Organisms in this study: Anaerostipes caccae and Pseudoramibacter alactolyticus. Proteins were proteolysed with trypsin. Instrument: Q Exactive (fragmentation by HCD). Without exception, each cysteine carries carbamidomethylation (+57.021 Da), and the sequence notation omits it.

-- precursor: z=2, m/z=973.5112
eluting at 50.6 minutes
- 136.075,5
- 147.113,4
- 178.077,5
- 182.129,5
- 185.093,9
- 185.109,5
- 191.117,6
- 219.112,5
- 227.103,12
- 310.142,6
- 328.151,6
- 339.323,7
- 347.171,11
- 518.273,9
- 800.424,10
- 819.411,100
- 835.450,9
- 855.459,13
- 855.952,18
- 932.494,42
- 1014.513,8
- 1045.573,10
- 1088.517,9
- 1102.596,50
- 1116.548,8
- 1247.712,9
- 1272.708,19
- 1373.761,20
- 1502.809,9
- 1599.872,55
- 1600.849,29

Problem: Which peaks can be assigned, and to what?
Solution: y5+ = 518.273; y8+ +PGF = 819.411; y9+ +L = 932.494; y10+ +I = 1045.573; y11+ +G = 1102.596; y13+ +GL = 1272.708; y14+ +T = 1373.761; y15+ +E = 1502.809; y16+ +P = 1599.872; y16++ = 800.424; b2+ +FA = 219.112; b3+ +Q = 347.171; b10+ = 1014.513; y17-H2O++ = 855.459; y17-NH3++ = 855.952; a2+ = 191.117; internal-PE = 227.103; internal-PET-H2O = 310.142; internal-PET = 328.151

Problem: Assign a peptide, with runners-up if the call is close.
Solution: FAQPETGLGILPGFGGTQR (0.99)